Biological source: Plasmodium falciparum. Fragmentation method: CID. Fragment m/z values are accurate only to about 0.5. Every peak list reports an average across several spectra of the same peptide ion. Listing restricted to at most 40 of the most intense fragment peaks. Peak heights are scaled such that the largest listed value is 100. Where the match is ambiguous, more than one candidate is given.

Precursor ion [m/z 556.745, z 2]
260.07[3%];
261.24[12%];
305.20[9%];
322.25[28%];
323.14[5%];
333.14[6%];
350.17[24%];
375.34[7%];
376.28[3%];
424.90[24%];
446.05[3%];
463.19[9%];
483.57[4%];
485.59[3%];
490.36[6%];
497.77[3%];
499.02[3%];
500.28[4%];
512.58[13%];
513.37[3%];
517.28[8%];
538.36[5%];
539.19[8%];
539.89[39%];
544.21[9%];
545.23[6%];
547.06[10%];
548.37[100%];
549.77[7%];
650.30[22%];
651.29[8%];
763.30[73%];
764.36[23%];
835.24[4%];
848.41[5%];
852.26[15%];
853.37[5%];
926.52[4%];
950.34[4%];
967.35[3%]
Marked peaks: 261.24 [y2], 322.25 [a2], 350.17 [b2], 463.19 [b3], 490.36 [y4], 650.30 [y5], 651.29 [y5 13C], 763.30 [y6], 764.36 [y6 13C], 835.24 [b6-NH3], 852.26 [b6], 853.37 [b6 13C], 926.52 [y7]
Proposed sequence: WYIC(cam)NDNK
Confidence: 99%
Runners-up: n/a
Formula: C49H69N13O15S | Share of listed intensity explained: 44% | Order not fixed by the main ion series: N5-D6, N7-K8